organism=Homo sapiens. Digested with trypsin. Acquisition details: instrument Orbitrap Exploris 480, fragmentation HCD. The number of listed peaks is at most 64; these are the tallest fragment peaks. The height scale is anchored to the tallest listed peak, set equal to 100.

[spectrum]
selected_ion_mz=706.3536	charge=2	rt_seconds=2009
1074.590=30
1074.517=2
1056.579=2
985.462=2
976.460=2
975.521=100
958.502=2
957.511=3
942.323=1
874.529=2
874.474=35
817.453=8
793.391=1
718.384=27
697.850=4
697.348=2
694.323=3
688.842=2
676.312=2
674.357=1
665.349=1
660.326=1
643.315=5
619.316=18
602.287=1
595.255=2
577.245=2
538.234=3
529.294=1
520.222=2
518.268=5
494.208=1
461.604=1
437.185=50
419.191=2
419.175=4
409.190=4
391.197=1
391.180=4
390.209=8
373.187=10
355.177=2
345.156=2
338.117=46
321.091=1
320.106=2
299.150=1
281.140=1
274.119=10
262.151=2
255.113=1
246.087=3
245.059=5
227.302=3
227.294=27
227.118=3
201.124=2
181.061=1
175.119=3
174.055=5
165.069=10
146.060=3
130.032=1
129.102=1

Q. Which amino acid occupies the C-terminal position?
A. Arginine, symbol R.

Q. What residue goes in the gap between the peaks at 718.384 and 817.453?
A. With a residue mass of 99.068, valine (V) matches the gap of 99.069.

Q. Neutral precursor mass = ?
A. Mass (neutral) 1410.693 Da, computed as (m/z − 1.00728) × 2.

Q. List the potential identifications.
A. M(ox)W(kyn)VTGVVTQGASR (prob. 90%)

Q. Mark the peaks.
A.
175.12,y1 +R
262.15,y2 +S
390.21,y4 +GA
518.27,y5 +Q
619.32,y6 +T
718.38,y7 +V
817.45,y8 +V
874.47,y9 +G
975.52,y10 +T
1074.59,y11 +V
338.12,b2 +M(ox)W(kyn)
437.19,b3 +V
538.23,b4 +T
595.26,b5 +G
694.32,b6 +V
793.39,b7 +V
373.19,y4-NH3
602.29,y6-NH3
957.51,y10-H2O
958.50,y10-NH3
1056.58,y11-H2O
274.12,b2-CH4SO
320.11,b2-H2O
419.18,b3-H2O
520.22,b4-H2O
577.25,b5-H2O
676.31,b6-H2O
409.19,a3
674.36,prec-CH4SO++
697.35,prec-H2O++
201.12,internal-VT
391.20,internal-W(kyn)VT
697.85,prec-H2O++ 13C